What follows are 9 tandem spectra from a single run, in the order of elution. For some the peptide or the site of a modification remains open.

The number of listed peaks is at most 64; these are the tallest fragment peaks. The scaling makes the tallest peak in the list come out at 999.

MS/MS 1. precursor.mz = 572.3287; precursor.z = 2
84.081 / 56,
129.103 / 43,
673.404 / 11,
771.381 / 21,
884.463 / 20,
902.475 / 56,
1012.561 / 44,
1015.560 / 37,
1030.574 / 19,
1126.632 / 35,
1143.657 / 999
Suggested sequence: KINDREQKL (prob. 90%)
Precursor mass error: +1.8 ppm | Bonds covered: 5 of 8 | Taxon: Homo sapiens
Assignments: {"1143.657": "prec", "902.475": "y7", "84.081": "imm(K-NH3)", "1012.561": "b8", "1015.560": "y8", "884.463": "b7", "673.404": "y5"}

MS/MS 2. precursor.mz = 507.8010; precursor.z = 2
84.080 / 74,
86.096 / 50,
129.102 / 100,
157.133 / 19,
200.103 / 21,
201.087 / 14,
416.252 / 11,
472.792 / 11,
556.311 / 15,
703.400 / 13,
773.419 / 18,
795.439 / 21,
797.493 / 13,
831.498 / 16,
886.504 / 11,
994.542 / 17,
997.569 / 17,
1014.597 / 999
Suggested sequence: KAEVQKLQA (prob. 55%); KIQDKAIQA (prob. 35%)
Another sequence also explains some of the peaks.
Assignments for the leading candidate: {"1014.597": "prec", "84.080": "imm(K-NH3)", "86.096": "imm(L/I)", "200.103": "y2-H2O", "556.311": "b5", "201.087": "y2-NH3", "797.493": "b7", "886.504": "y8"}

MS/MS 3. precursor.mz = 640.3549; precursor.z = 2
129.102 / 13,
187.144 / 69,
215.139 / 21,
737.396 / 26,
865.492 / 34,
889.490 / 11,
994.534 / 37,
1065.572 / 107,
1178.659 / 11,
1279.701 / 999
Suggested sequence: TLAEKSRGLFSA (prob. 90%)
Precursor mass error: +1.6 ppm | Bonds covered: 5 of 11 | Taxon: Homo sapiens
Assignments: {"1279.701": "prec", "1065.572": "y10", "187.144": "a2", "994.534": "y9", "865.492": "y8", "737.396": "y7", "215.139": "b2", "1178.659": "y11"}

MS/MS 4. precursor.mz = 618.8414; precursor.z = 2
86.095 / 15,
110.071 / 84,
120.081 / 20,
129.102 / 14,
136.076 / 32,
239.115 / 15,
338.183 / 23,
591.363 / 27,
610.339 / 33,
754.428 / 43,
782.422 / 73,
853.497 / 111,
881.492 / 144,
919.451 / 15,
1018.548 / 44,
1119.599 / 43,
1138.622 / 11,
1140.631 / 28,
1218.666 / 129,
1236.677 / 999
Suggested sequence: RVYSIYVHTV (prob. 90%)
Precursor mass error: +1.6 ppm | Bonds covered: 4 of 9 | Taxon: Homo sapiens
Assignments: {"1236.677": "prec", "881.492": "b7", "853.497": "a7", "110.071": "imm(H)", "782.422": "b6", "1018.548": "b8", "1119.599": "b9", "754.428": "a6", "610.339": "prec-NH3 2+", "136.076": "imm(Y)", "338.183": "y3-H2O", "86.095": "imm(L/I)"}

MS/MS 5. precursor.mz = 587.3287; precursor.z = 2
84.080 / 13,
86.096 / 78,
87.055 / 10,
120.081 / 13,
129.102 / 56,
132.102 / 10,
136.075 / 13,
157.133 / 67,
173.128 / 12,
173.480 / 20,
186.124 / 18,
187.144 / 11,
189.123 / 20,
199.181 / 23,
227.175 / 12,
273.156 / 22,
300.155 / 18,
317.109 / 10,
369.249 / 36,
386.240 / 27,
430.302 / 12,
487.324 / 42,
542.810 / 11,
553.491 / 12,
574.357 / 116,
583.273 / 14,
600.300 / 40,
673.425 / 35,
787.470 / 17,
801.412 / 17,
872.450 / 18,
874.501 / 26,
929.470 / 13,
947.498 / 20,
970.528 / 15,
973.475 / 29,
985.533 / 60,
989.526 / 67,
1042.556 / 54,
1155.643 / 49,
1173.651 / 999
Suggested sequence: ALDSNVSGKIGL (prob. 99%)
Precursor mass error: +2.3 ppm | Bonds covered: 10 of 11 | Taxon: Homo sapiens
Assignments: {"1173.651": "prec", "574.357": "y6", "86.096": "imm(L/I)", "157.133": "a2", "989.526": "y10", "985.533": "b10", "1042.556": "b11", "487.324": "y5", "600.300": "b6", "673.425": "y7", "386.240": "int. SGKI", "874.501": "y9", "273.156": "int. SGK", "189.123": "y2", "872.450": "b9", "300.155": "b3", "787.470": "y8", "583.273": "b6-NH3", "84.080": "imm(K-NH3)", "430.302": "y4", "132.102": "y1", "87.055": "imm(N)", "317.109": "int. DSN"}

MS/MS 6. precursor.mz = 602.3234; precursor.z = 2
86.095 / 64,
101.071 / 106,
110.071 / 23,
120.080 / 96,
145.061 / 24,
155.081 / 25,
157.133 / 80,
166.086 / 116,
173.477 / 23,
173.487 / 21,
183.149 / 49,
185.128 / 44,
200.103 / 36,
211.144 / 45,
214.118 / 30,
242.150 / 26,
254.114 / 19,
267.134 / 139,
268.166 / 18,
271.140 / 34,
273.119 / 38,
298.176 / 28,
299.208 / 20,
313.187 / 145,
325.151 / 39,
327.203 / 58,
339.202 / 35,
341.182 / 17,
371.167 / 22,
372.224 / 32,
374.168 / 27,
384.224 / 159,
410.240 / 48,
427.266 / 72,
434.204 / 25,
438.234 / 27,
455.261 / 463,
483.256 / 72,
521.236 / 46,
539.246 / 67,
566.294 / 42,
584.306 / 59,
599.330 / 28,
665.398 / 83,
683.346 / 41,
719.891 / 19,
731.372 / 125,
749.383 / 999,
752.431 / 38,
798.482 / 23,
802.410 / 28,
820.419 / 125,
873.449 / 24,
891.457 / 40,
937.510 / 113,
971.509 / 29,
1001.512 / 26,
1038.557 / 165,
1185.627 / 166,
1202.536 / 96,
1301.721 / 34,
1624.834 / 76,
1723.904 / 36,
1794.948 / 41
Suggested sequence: ALQAAPLSGQTF (prob. 99%)
Precursor mass error: +2.2 ppm | Bonds covered: 8 of 11 | Taxon: Homo sapiens
Assignments: {"749.383": "y7", "455.261": "b5", "1038.557": "b11", "384.224": "b4", "313.187": "b3", "267.134": "y2", "820.419": "y8", "731.372": "y7-H2O", "166.086": "y1", "937.510": "b10", "101.071": "imm(Q)", "120.080": "imm(F)", "665.398": "b7", "157.133": "a2", "427.266": "a5", "483.256": "int. PLSGQ", "539.246": "y5", "86.095": "imm(L/I)", "584.306": "int. PLSGQT", "183.149": "int. PL-CO", "521.236": "y5-H2O", "211.144": "int. PL", "185.128": "b2", "891.457": "y9", "273.119": "int. SGQ", "752.431": "b8", "200.103": "int. QA", "271.140": "int. QAA", "298.176": "int. PLS", "802.410": "y8-H2O", "438.234": "b5-NH3", "374.168": "int. SGQT", "1001.512": "y10-H2O", "242.150": "int. LQ", "434.204": "y4-H2O", "873.449": "y9-H2O", "145.061": "int. SG"}

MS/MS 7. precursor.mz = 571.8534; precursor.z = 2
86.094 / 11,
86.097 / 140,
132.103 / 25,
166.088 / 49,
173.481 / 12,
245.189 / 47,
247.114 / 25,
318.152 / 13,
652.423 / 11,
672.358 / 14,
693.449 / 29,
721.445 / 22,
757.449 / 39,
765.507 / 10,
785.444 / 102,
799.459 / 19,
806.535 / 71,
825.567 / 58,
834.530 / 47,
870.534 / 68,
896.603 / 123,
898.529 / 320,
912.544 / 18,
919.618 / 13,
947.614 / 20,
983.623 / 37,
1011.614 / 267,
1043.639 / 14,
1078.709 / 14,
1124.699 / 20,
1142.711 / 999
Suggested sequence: VM[Oxidation]APRTLLLL (prob. 99%)
Precursor mass error: +2.6 ppm | Bonds covered: 7 of 9 | Taxon: Homo sapiens
Assignments: {"1142.711": "prec", "898.529": "b8", "1011.614": "b9", "86.097": "imm(L/I)", "896.603": "y8", "785.444": "b7", "870.534": "a8", "825.567": "y7", "245.189": "y2", "834.530": "b8-CH4SO", "757.449": "a7", "983.623": "a9", "247.114": "b2", "132.103": "y1", "721.445": "b7-CH4SO", "947.614": "b9-CH4SO", "1043.639": "y9", "672.358": "b6", "318.152": "b3"}

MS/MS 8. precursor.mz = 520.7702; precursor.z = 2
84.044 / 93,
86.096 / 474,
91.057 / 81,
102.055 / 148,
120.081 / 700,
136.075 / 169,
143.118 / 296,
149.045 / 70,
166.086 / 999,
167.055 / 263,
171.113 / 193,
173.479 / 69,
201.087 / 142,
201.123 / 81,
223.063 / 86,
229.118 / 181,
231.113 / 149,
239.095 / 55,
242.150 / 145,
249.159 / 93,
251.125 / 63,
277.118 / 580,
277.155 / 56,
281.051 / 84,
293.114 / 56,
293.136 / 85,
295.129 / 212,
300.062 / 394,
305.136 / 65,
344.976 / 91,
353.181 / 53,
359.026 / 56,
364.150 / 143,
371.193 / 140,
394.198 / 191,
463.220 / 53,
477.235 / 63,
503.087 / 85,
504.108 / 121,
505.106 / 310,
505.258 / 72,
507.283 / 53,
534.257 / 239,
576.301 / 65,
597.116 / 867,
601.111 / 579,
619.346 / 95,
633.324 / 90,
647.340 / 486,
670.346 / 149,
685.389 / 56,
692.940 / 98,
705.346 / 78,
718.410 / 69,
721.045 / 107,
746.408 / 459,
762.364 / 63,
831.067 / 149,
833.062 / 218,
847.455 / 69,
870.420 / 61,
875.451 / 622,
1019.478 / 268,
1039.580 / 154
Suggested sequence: GLAEYIVEF (prob. 99%)
Precursor mass error: +3.1 ppm | Bonds covered: 7 of 8 | Taxon: Homo sapiens
Assignments: {"166.086": "y1", "120.081": "imm(F)", "875.451": "b8", "277.118": "y2-H2O", "647.340": "b6", "86.096": "imm(L/I)", "746.408": "b7", "143.118": "a2", "534.257": "b5", "295.129": "y2", "171.113": "b2", "394.198": "y3", "229.118": "int. VE", "136.075": "imm(Y)", "670.346": "y5", "102.055": "imm(E)", "242.150": "b3", "364.150": "int. AEY", "201.087": "int. AE", "371.193": "b4", "619.346": "a6", "249.159": "int. YI-CO", "84.044": "imm(E-H2O)", "201.123": "int. VE-CO", "847.455": "a8", "718.410": "a7", "477.235": "int. LAEY", "870.420": "y7", "277.155": "int. YI", "293.114": "int. EY", "507.283": "y4", "353.181": "b4-H2O"}

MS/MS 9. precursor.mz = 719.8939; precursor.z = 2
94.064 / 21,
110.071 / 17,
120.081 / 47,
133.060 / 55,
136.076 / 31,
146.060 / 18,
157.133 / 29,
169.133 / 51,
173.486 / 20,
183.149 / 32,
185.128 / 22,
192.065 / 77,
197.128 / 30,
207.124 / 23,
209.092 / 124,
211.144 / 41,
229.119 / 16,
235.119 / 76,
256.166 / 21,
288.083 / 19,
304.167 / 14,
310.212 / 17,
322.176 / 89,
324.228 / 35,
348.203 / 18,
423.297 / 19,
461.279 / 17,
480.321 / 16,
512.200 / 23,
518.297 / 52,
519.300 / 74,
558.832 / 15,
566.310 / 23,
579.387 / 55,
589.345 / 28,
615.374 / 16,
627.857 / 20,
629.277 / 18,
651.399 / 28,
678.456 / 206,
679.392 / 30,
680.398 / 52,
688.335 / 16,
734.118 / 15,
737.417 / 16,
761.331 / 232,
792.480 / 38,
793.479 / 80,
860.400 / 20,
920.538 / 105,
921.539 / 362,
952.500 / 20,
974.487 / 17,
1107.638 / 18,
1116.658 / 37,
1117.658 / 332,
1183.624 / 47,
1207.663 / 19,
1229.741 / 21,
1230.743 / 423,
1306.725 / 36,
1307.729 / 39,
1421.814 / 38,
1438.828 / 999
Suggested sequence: GVVPILVELDGDVN (prob. 90%)
Precursor mass error: +1.2 ppm | Bonds covered: 5 of 13 | Taxon: Aequorea victoria
Assignments: {"761.331": "y7", "678.456": "b7", "579.387": "b6", "133.060": "y1", "1183.624": "y11", "1307.729": "b13 isotope", "1306.725": "b13", "256.166": "b3", "860.400": "y8", "1207.663": "b12"}

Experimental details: Sample origin: Homo sapiens. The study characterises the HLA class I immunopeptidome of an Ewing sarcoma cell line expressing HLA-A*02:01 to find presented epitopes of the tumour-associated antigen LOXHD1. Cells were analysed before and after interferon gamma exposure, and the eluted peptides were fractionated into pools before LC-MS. Sample conditions: run type: fraction series; strain: SK-N-MC expressing HLA-A*02:01; material: cells; health: Ewing sarcoma; treatment: untreated; extract: HLA class I peptides (bb7.2 immunoprecipitation); fraction: 10. Undigested sample; no protease applied. The measurements were made on Orbitrap Fusion.